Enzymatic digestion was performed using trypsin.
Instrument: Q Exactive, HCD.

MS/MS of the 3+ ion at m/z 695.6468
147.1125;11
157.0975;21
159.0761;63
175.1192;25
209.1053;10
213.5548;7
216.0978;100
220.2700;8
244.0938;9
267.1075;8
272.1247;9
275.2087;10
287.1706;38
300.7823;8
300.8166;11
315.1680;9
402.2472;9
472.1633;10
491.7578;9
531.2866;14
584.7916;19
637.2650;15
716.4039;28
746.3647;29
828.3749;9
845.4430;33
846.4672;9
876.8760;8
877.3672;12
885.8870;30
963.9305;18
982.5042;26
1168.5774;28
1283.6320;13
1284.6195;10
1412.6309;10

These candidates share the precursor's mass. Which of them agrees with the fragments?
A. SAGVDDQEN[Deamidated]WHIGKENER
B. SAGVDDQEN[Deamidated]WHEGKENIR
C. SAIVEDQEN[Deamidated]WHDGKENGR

Pick B, SAGVDDQEN[Deamidated]WHEGKENIR. In terms of matched b and y ions, the counts are 14 for A, 17 for B and 3 for C.

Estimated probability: 0.90
Other contenders: SAGVDDQ[Deamidated]ENWHEGKENIR (confidence 0.05)
Fragment matches (best match): internal GV at 157.0975; b2 at 159.0761; y1 at 175.1192; b3 at 216.0978; internal DQ at 244.0938; internal HE at 267.1075; internal GVD at 272.1247; a4 at 287.1706; b4 at 315.1680; y3 at 402.2472; y8(2+) at 491.7578; y4 at 531.2866; y9(2+) at 584.7916; y6 at 716.4039; y13(2+) at 828.3749; y7 at 845.4430; y14-H2O(2+) at 876.8760; y14-NH3(2+) at 877.3672; y14(2+) at 885.8870; y16(2+) at 963.9305; y8 at 982.5042; y9 at 1168.5774; y10 at 1283.6320; y11 at 1412.6309